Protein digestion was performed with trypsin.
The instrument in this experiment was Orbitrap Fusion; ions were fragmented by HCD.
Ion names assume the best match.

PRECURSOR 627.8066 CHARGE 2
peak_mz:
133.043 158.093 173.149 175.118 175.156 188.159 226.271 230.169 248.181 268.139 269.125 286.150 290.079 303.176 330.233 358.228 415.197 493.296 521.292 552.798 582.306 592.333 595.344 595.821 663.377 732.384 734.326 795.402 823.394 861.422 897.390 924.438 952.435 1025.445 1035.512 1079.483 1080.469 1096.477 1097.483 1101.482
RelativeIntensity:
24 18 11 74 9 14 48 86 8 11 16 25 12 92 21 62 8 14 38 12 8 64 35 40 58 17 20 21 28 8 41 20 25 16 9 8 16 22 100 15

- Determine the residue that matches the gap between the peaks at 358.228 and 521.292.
  The spacing of 163.064 matches tyrosine (Y), whose residue mass is 163.063.

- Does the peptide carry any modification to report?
  Yes, namely a TMT 6/10/11-plex tag on the N-terminus and carbamidomethylation on C5.

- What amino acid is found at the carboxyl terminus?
  R = arginine.

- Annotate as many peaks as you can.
  175.12 (y1+), 303.18 (y2+), 734.33 (y6+), 897.39 (y7+), 358.23 (b1+), 521.29 (b2+), 592.33 (b3+), 663.38 (b4+), 823.39 (b5+), 952.44 (b6+), 158.09 (y1-NH3+), 286.15 (y2-NH3+), 415.20 (y3-NH3+), 330.23 (a1+), 493.30 (a2+), 795.40 (a5+), 924.44 (a6+), 290.08 (internal C(cam)E), 133.04 (Imm-C(cam)), 230.17 (whole tag)

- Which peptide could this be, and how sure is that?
  (tmt)-QYAAC(cam)EQR (high, 99%)

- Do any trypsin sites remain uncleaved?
  Count: 0.